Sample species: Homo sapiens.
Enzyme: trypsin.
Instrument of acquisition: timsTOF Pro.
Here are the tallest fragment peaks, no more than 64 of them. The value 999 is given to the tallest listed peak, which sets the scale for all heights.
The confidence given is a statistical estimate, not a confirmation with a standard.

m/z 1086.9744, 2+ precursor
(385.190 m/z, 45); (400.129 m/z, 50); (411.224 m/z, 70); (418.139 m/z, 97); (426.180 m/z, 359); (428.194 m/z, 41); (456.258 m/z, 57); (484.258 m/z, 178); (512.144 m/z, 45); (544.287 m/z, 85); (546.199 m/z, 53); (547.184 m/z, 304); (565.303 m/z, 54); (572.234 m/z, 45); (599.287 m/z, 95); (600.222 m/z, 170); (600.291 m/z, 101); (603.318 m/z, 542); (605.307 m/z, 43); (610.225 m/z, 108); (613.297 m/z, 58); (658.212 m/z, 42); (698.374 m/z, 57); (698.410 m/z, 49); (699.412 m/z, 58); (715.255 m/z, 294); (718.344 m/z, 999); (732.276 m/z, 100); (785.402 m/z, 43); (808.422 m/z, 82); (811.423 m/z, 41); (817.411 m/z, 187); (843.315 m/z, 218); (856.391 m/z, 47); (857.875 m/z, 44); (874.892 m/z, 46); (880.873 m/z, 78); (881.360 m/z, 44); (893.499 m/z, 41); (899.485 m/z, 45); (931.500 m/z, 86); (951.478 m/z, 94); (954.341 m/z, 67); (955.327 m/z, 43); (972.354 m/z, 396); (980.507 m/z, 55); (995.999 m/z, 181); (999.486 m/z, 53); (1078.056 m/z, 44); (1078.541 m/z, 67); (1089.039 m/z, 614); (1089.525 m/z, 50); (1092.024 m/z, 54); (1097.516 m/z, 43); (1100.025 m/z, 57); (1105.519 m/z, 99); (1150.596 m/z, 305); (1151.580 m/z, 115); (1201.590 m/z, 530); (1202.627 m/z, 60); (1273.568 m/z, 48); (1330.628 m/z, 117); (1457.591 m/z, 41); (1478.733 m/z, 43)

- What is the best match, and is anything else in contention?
  (pyro)-QWQC(pam)DQEPC(pam)LVDPDMIK
Reliability: secure, 99%

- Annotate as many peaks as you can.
  385.190 -> int. PC(pam)L; 418.139 -> int. QC(pam)D; 426.180 -> b3; 484.258 -> int. PC(pam)LV; 546.199 -> int. QC(pam)DQ; 547.184 -> int. C(pam)DQE; 599.287 -> int. PC(pam)LVD; 600.222 -> b4; 603.318 -> y5; 715.255 -> b5; 718.344 -> y6; 817.411 -> y7; 843.315 -> b6; 954.341 -> b7-H2O; 955.327 -> b7-NH3; 972.354 -> b7; 1201.590 -> y10; 1330.628 -> y11